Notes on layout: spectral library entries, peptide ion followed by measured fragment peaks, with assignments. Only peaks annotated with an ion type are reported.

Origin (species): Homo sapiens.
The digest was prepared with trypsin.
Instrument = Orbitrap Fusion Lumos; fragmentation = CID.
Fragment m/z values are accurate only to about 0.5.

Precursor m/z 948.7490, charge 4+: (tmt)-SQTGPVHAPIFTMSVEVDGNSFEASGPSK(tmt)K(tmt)
[631.6,102] [y8++]
[705.0,161] [y9++]
[748.6,88] [y10++]
[805.6,101] [y11++]
[834.1,512] [y12++]
[883.4,96] [b15-NH3++ or b15-H2O++]
[891.6,954] [y13++ or b15++]
[899.7,39] [y4-H2O]
[941.2,100] [y14++]
[1005.8,999] [y15++]
[1055.4,159] [y16++]
[1092.0,39] [b19++]
[1098.9,139] [y17++]
Estimated probability: 99%

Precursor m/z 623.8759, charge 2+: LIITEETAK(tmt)
[227.1,76] [b2]
[340.2,64] [b3]
[376.3,999] [y1]
[377.2,98] [y1 13C]
[441.3,70] [b4]
[447.3,539] [y2]
[510.8,242] [y7++]
[548.4,380] [y3]
[549.2,77] [y3 13C]
[552.3,80] [b5-H2O]
[570.4,93] [b5]
[615.0,545] [precursor-H2O++]
[677.4,345] [y4]
[699.4,165] [b6]
[782.4,126] [b7-H2O]
[800.4,200] [b7]
[806.4,145] [y5]
[853.4,227] [b8-H2O]
[854.4,77] [b8-H2O 13C]
[871.5,280] [b8]
[872.5,77] [b8 13C]
[907.5,258] [y6]
[908.5,69] [y6 13C]
[1020.7,96] [y7]
Estimated probability: 99%

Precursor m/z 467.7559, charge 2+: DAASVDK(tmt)
[187.0,83] [b2]
[230.1,71] [a3]
[258.0,126] [b3]
[327.1,76] [b4-H2O]
[345.0,194] [b4]
[374.7,170] [y5++]
[376.2,209] [y1]
[426.2,474] [b5-H2O]
[427.1,148] [b5-H2O 13C]
[444.3,219] [b5]
[445.3,59] [b5 13C]
[458.8,500] [precursor-H2O++]
[491.3,999] [y2]
[492.3,126] [y2 13C]
[559.2,125] [b6]
[590.3,197] [y3]
[591.3,35] [y3 13C]
[677.3,262] [y4]
[678.2,137] [y4 13C]
Estimated probability: 95%